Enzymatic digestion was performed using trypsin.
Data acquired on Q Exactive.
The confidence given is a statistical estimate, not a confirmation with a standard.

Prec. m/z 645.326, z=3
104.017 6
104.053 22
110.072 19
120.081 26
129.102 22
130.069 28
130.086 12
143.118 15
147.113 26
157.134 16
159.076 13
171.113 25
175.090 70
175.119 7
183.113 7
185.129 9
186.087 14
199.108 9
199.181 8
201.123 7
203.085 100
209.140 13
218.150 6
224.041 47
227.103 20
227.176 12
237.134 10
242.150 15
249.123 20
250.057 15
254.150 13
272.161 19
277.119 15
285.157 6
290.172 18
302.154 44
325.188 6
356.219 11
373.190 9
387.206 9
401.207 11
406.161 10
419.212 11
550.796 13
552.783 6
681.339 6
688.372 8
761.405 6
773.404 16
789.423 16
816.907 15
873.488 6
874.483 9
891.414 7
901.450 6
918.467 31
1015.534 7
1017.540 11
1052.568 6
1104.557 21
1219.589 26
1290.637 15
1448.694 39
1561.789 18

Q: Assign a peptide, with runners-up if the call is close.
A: MAVALSAADSVETARENAK
Estimated confidence: 99%
Close rivals: none in contention

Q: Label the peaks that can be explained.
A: 104.053 (Imm-M), 129.102 (y1-H2O), 130.086 (y1-NH3), 143.118 (internal AV-CO), 147.113 (y1), 157.134 (internal AL-CO), 159.076 (internal SA), 171.113 (internal AV), 175.090 (a2), 185.129 (internal AL), 186.087 (internal NA), 201.123 (y2-NH3), 203.085 (b2), 218.150 (y2), 242.150 (internal AVA), 254.150 (internal ALS-H2O), 272.161 (internal ALS), 302.154 (b3), 373.190 (b4), 552.783 (y10++), 681.339 (y13++), 688.372 (y6), 789.423 (y7), 816.907 (y16++), 901.450 (y8-NH3), 918.467 (y8), 1017.540 (y9), 1104.557 (y10), 1219.589 (y11), 1290.637 (y12), 1448.694 (y14), 1561.789 (y15)

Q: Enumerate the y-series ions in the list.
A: y1, y2, y6, y7, y8, y9, y10, y11, y12, y13, y14, y15 and y16.